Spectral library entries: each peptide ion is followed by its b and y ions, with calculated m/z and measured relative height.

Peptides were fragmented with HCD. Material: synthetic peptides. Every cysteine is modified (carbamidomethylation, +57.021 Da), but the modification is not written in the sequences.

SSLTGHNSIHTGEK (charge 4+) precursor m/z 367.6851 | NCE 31
147.113	46	y_1
167.092	23	y_3++
175.071	44	b_2
276.155	11	y_2
286.145	26	y_5++
333.177	45	y_3
341.505	22	y_9+++
342.687	3	y_6++
360.512	21	y_10+++
386.203	3	y_7++
394.195	47	y_11+++
431.890	3	y_12+++
434.225	100	y_4
443.225	13	y_8++
511.754	91	y_9++
540.265	46	y_10++
571.283	67	y_5
583.283	5	b_6
590.789	73	y_11++
647.331	2	y_12++
684.367	14	y_6
697.326	6	b_7
771.400	35	y_7
885.442	75	y_8
1022.501	3	y_9

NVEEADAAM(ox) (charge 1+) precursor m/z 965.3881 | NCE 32
166.053	77	y_1
214.119	100	b_2
237.090	77	y_2
308.127	27	y_3
343.161	78	b_3
423.154	15	y_4
472.204	50	b_4
494.192	23	y_5
543.241	18	b_5
623.234	10	y_6
658.268	31	b_6
729.305	21	b_7
800.342	8	b_8

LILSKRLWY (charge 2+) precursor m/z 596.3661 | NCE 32
182.081	5	y_1
227.175	35	b_2
340.259	3	b_3
356.247	1	b_6++
368.160	2	y_2
383.224	1	y_5++
412.789	1	b_7++
426.740	6	y_6++
427.292	1	b_4
483.282	40	y_7++
505.829	2	b_8++
539.824	18	y_8++
637.346	6	y_4
711.488	3	b_6
765.441	11	y_5
824.572	3	b_7
852.473	52	y_6
965.557	100	y_7
1010.651	2	b_8
1078.641	5	y_8

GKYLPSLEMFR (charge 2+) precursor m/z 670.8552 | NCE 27
175.119	2	y_1
186.124	16	b_2
349.187	13	b_3
440.223	4	y_7++
453.228	1	y_3
462.271	24	b_4
496.765	2	y_8++
582.270	1	y_4
782.387	4	y_6
879.439	100	y_7
992.523	19	y_8
1155.587	25	y_9

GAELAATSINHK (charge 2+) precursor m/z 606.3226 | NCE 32
129.066	49	b_2
147.113	9	y_1
258.108	88	b_3
284.172	17	y_2
350.193	1	y_6++
371.193	22	b_4
385.711	6	y_7++
398.215	21	y_3
421.230	5	y_8++
442.230	17	b_5
477.772	13	y_9++
511.299	8	y_4
513.267	5	b_6
542.293	6	y_10++
598.331	25	y_5
614.314	3	b_7
699.378	51	y_6
770.416	91	y_7
841.453	100	y_8
954.537	25	y_9
1065.532	4	b_11
1083.579	4	y_10

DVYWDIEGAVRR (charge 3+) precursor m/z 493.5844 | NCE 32
175.119	7	y_1
215.103	10	b_2
279.677	6	y_5++
331.220	1	y_2
344.198	3	y_6++
378.166	1	b_3
400.741	31	y_7++
430.288	1	y_3
458.254	37	y_8++
501.326	1	y_4
551.294	63	y_9++
558.347	5	y_5
632.825	100	y_10++
682.359	1	y_11++
687.390	3	y_6
800.474	1	y_7
915.501	2	y_8